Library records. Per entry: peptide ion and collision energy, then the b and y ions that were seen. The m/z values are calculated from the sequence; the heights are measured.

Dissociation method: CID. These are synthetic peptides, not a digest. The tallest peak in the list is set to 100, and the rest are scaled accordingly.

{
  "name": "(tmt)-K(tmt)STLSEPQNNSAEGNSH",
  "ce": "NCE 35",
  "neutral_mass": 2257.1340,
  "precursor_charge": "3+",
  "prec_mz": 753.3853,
  "mz_array": [243.109, 294.218, 337.734, 357.152, 388.258, 414.173, 444.800, 488.316, 543.216, 552.837, 577.745, 587.428, 601.363, 614.253, 642.266, 665.393, 674.460, 701.285, 722.414, 742.324, 775.508, 779.435, 792.848, 815.328, 822.951, 836.364, 858.470, 888.592, 922.991, 929.371, 951.502, 975.624, 1008.524, 1052.040, 1104.667, 1154.482, 1329.778, 1370.557, 1443.821],
  "intensity_array": [4, 1, 2, 1, 8, 12, 10, 12, 10, 100, 19, 3, 10, 6, 1, 28, 2, 12, 27, 25, 2, 28, 1, 11, 26, 2, 27, 7, 65, 9, 18, 7, 48, 64, 43, 26, 2, 2, 2],
  "assignment": ["y2", "b1(2+)", "b2(2+)", "y3", "b3(2+)", "y4", "b4(2+)", "b5(2+)", "y5", "b6(2+)", "y11(2+)", "b1", "b7(2+)", "y6", "y12(2+)", "b8(2+)", "b2", "y7", "b9(2+)", "y14(2+)", "b3", "b10(2+)", "y15(2+)", "y8", "b11(2+)", "y16(2+)", "b12(2+)", "b4", "b13(2+)", "y9", "b14(2+)", "b5", "b15(2+)", "b16(2+)", "b6", "y11", "b8", "y13", "b9"]
}

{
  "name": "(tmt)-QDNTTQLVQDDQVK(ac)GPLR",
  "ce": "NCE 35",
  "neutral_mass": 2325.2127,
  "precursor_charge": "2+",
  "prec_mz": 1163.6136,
  "mz_array": [358.229, 385.256, 473.256, 587.299, 612.383, 688.346, 789.394, 819.944, 839.510, 917.453, 954.537, 1030.537, 1069.564, 1129.605, 1197.622, 1257.664, 1296.691, 1372.691, 1487.718, 1537.833, 1638.881, 1714.844, 1739.929, 1853.972, 1884.950, 1968.999],
  "intensity_array": [3, 3, 39, 6, 15, 11, 17, 10, 100, 19, 82, 15, 17, 42, 40, 18, 33, 27, 40, 7, 10, 4, 5, 10, 14, 5],
  "assignment": ["b1", "y3", "b2", "b3", "y5", "b4", "b5", "y14(2+)", "y7", "b6", "y8", "b7", "y9", "b8", "y10", "b9", "y11", "b10", "b11", "y13", "y14", "b13", "y15", "y16", "b14", "y17"]
}

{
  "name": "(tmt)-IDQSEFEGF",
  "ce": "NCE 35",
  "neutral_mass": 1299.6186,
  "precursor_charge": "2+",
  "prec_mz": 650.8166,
  "mz_array": [223.108, 343.254, 352.150, 458.281, 499.219, 586.340, 628.261, 673.372, 715.293, 802.414, 843.352, 949.483, 958.379, 1078.525, 1135.547],
  "intensity_array": [21, 5, 11, 4, 33, 33, 37, 12, 8, 100, 7, 44, 7, 60, 19],
  "assignment": ["y2", "b1", "y3", "b2", "y4", "b3", "y5", "b4", "y6", "b5", "y7", "b6", "y8", "b7", "b8"]
}

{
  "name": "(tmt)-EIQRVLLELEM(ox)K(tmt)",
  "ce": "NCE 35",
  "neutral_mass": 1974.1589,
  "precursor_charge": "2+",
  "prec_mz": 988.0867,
  "mz_array": [359.213, 376.276, 472.297, 523.311, 541.350, 560.828, 600.355, 605.871, 652.354, 662.414, 688.413, 726.935, 752.442, 756.457, 765.438, 800.453, 808.984, 855.525, 894.480, 968.609, 1007.564, 1081.693, 1120.649, 1210.736, 1219.717, 1323.820, 1375.818, 1452.862, 1503.877, 1599.898, 1616.961],
  "intensity_array": [8, 32, 9, 23, 2, 1, 9, 10, 16, 6, 5, 24, 3, 29, 54, 15, 100, 23, 26, 21, 13, 40, 11, 93, 9, 39, 3, 93, 6, 15, 6],
  "assignment": ["b1", "y1", "b2", "y2", "b7(2+)", "y7(2+)", "b3", "b8(2+)", "y3", "b9(2+)", "y9(2+)", "b10(2+)", "y10(2+)", "b4", "y4", "b11(2+)", "y11(2+)", "b5", "y5", "b6", "y6", "b7", "y7", "b8", "y8", "b9", "y9", "b10", "y10", "b11", "y11"]
}

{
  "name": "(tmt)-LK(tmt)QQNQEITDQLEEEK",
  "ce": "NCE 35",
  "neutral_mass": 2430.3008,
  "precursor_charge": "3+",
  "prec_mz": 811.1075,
  "mz_array": [276.155, 343.254, 350.760, 388.195, 405.198, 414.789, 478.818, 534.241, 535.840, 599.869, 617.296, 647.325, 664.390, 700.512, 720.932, 771.456, 775.383, 802.376, 828.571, 890.410, 892.999, 949.541, 956.629, 991.458, 1014.062, 1045.034, 1070.672, 1078.584, 1104.542, 1143.105, 1233.584, 1327.773, 1440.858],
  "intensity_array": [5, 5, 2, 5, 5, 5, 7, 7, 16, 16, 5, 12, 74, 9, 60, 23, 28, 16, 100, 9, 77, 40, 2, 16, 56, 5, 9, 53, 16, 33, 5, 2, 5],
  "assignment": ["y2", "b1", "b2(2+)", "y6(2+)", "y3", "b3(2+)", "b4(2+)", "y4", "b5(2+)", "b6(2+)", "y10(2+)", "y5", "b7(2+)", "b2", "b8(2+)", "b9(2+)", "y6", "y13(2+)", "b3", "y7", "b11(2+)", "b12(2+)", "b4", "y8", "b13(2+)", "y15(2+)", "b5", "b14(2+)", "y9", "b15(2+)", "y10", "b7", "b8"]
}

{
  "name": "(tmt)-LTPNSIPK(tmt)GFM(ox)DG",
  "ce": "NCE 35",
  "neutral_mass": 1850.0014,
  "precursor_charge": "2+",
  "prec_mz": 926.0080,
  "mz_array": [343.254, 444.302, 655.398, 683.927, 704.361, 742.430, 754.884, 757.461, 830.978, 855.514, 888.492, 899.449, 952.567, 996.502, 1109.586, 1196.618, 1309.824, 1310.661, 1407.714, 1508.762],
  "intensity_array": [14, 29, 25, 8, 2, 18, 2, 22, 10, 58, 100, 4, 1, 57, 4, 5, 1, 2, 25, 11],
  "assignment": ["b1", "b2", "b4", "b9(2+)", "y11(2+)", "b5", "y12(2+)", "b10(2+)", "b11(2+)", "b6", "b12(2+)", "y6", "b7", "y7", "y8", "y9", "b8", "y10", "y11", "y12"]
}

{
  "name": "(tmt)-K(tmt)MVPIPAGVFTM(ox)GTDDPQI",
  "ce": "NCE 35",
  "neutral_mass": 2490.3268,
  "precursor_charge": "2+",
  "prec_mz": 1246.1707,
  "mz_array": [357.213, 472.240, 587.428, 676.430, 718.469, 745.336, 749.965, 800.488, 817.537, 874.006, 892.372, 902.517, 914.590, 953.041, 993.419, 1010.554, 1027.674, 1068.068, 1116.594, 1124.727, 1140.488, 1180.623, 1195.764, 1252.785, 1296.578, 1351.854, 1464.667, 1498.922, 1599.970, 1674.804, 1747.005, 1804.026],
  "intensity_array": [1, 2, 8, 4, 12, 2, 5, 5, 37, 2, 1, 3, 4, 5, 6, 21, 79, 100, 2, 2, 4, 17, 12, 3, 2, 20, 19, 13, 6, 6, 4, 1],
  "assignment": ["y3", "y4", "b1", "b9(2+)", "b2", "y7", "b10(2+)", "b11(2+)", "b3", "b12(2+)", "y8", "b13(2+)", "b4", "b14(2+)", "y9", "b15(2+)", "b5", "b16(2+)", "b17(2+)", "b6", "y10", "b18(2+)", "b7", "b8", "y12", "b9", "y14", "b10", "b11", "y16", "b12", "b13"]
}

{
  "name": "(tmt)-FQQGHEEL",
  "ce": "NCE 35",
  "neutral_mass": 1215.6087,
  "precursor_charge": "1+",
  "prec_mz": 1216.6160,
  "mz_array": [377.239, 505.297, 527.246, 584.267, 633.356, 690.377, 712.326, 827.436, 840.385, 956.479, 1085.521],
  "intensity_array": [3, 16, 2, 2, 28, 22, 2, 46, 3, 87, 100],
  "assignment": ["b1", "b2", "y4", "y5", "b3", "b4", "y6", "b5", "y7", "b6", "b7"]
}

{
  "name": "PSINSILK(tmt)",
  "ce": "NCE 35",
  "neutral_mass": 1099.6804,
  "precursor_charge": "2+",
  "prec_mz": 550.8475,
  "mz_array": [185.092, 298.176, 376.276, 412.219, 458.805, 489.360, 499.251, 502.321, 602.444, 612.335, 689.476, 725.419, 803.519, 916.603],
  "intensity_array": [2, 2, 52, 12, 2, 100, 10, 2, 22, 15, 20, 12, 22, 5],
  "assignment": ["b2", "b3", "y1", "b4", "y6(2+)", "y2", "b5", "y7(2+)", "y3", "b6", "y4", "b7", "y5", "y6"]
}

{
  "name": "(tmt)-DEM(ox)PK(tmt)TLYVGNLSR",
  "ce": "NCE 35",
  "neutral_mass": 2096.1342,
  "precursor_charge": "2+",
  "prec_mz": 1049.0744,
  "mz_array": [345.197, 474.240, 489.278, 546.299, 621.275, 645.368, 718.328, 738.940, 776.428, 808.431, 812.458, 861.960, 876.979, 918.503, 921.515, 962.018, 1022.563, 1075.586, 1176.633, 1289.718, 1476.874, 1551.849, 1608.871, 1752.952, 1923.030],
  "intensity_array": [30, 32, 8, 6, 12, 8, 2, 44, 4, 36, 36, 14, 100, 16, 22, 20, 26, 8, 8, 4, 40, 10, 4, 8, 4],
  "assignment": ["b1", "b2", "y4", "y5", "b3", "y6", "b4", "y11(2+)", "b9(2+)", "y7", "y12(2+)", "b11(2+)", "y13(2+)", "b12(2+)", "y8", "b13(2+)", "y9", "b5", "b6", "b7", "y11", "b9", "b10", "y13", "b13"]
}

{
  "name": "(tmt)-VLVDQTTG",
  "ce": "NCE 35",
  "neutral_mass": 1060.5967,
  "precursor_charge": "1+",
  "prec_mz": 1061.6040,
  "mz_array": [329.239, 442.323, 541.391, 656.418, 733.373, 784.477, 885.524, 986.572],
  "intensity_array": [9, 20, 23, 100, 2, 36, 40, 24],
  "assignment": ["b1", "b2", "b3", "b4", "y7", "b5", "b6", "b7"]
}

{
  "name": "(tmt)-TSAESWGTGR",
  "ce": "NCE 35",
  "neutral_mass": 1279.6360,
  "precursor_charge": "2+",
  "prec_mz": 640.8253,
  "mz_array": [232.140, 331.218, 333.188, 390.210, 418.250, 432.204, 489.287, 576.289, 618.330, 663.321, 705.362, 792.363, 863.401, 891.441, 948.462, 950.433, 1049.510, 1106.532],
  "intensity_array": [1, 11, 1, 7, 8, 1, 10, 8, 100, 53, 23, 9, 19, 16, 14, 34, 10, 14],
  "assignment": ["y2", "b1", "y3", "y4", "b2", "y8(2+)", "b3", "y5", "b4", "y6", "b5", "y7", "y8", "b6", "b7", "y9", "b8", "b9"]
}

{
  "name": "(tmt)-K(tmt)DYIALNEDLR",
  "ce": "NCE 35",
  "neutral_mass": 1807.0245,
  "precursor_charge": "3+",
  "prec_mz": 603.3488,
  "mz_array": [288.203, 351.731, 433.263, 489.805, 525.323, 581.865, 638.887, 702.455, 703.408, 760.922, 817.464, 830.437, 1049.640, 1106.584],
  "intensity_array": [22, 16, 4, 5, 5, 6, 2, 2, 3, 100, 1, 2, 1, 5],
  "assignment": ["y2", "b2(2+)", "b3(2+)", "b4(2+)", "b5(2+)", "b6(2+)", "b7(2+)", "b2", "b8(2+)", "b9(2+)", "b10(2+)", "y7", "b5", "y9"]
}

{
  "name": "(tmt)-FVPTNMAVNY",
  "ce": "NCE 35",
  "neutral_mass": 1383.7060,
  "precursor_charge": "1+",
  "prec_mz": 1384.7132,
  "mz_array": [476.307, 573.360, 597.270, 674.407, 711.313, 788.450, 812.361, 909.413, 919.491, 990.528, 1008.482, 1089.596, 1203.639],
  "intensity_array": [28, 1, 4, 7, 3, 20, 1, 23, 38, 72, 11, 100, 80],
  "assignment": ["b2", "b3", "y5", "b4", "y6", "b5", "y7", "y8", "b6", "b7", "y9", "b8", "b9"]
}